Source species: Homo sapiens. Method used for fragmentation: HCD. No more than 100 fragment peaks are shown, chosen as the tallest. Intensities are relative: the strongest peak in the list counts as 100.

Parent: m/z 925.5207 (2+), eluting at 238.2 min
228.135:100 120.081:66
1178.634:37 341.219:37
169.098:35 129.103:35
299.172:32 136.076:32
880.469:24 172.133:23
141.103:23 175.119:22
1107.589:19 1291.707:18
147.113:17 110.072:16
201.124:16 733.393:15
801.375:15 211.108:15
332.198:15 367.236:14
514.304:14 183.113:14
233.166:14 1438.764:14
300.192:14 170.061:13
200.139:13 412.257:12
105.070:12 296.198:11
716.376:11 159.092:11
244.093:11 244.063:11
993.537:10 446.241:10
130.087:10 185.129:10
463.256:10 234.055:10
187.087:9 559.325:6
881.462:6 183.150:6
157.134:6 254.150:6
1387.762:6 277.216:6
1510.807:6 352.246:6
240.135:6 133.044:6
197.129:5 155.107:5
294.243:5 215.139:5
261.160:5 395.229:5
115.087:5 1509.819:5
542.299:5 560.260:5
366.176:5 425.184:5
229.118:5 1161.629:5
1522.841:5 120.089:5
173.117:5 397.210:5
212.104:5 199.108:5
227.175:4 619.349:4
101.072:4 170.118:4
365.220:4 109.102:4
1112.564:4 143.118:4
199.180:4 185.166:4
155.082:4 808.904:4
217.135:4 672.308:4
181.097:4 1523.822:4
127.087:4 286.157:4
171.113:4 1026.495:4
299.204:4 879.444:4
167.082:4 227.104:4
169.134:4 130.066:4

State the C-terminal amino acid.
L/I = leucine or isoleucine.

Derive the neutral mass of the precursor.
1849.027 Da, which is the difference m/z − 1.00728 multiplied by 2.

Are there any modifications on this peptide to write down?
No modifications to list.

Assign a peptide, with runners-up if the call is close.
LNLAFIANLFNRYPAL
Match confidence: 0.99
Could also be: none in contention

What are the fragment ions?
120.081 [imm F] | 136.076 [imm Y] | 141.103 [internal-PA-CO] | 169.098 [internal-PA] | 185.129 [y2-H2O] | 200.139 [a2] | 211.108 [b2-NH3] | 228.135 [b2] | 233.166 [internal-FI-CO] | 261.160 [internal-FI] | 299.172 [internal-NLA] | 300.192 [y3] | 332.198 [internal-LAF] | 341.219 [b3] | 395.229 [b4-NH3] | 412.257 [b4] | 446.241 [internal-NLAF] | 463.256 [y4] | 542.299 [b5-NH3] | 559.325 [b5] | 619.349 [y5] | 716.376 [y6-NH3] | 733.393 [y6] | 880.469 [y7] | 993.537 [y8] | 1107.589 [y9] | 1178.634 [y10] | 1291.707 [y11] | 1387.762 [b12] | 1438.764 [y12] | 1509.819 [y13]

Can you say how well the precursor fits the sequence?
The m/z should be 925.5198 in theory, so the error is +1.0 ppm.

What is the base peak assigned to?
m/z 228.135 is assigned as b2, that is, the first 2 residues (LN), charge 1+.

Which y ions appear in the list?
y3, y4, y5, y6, y7, y8, y9, y10, y11, y12 and y13.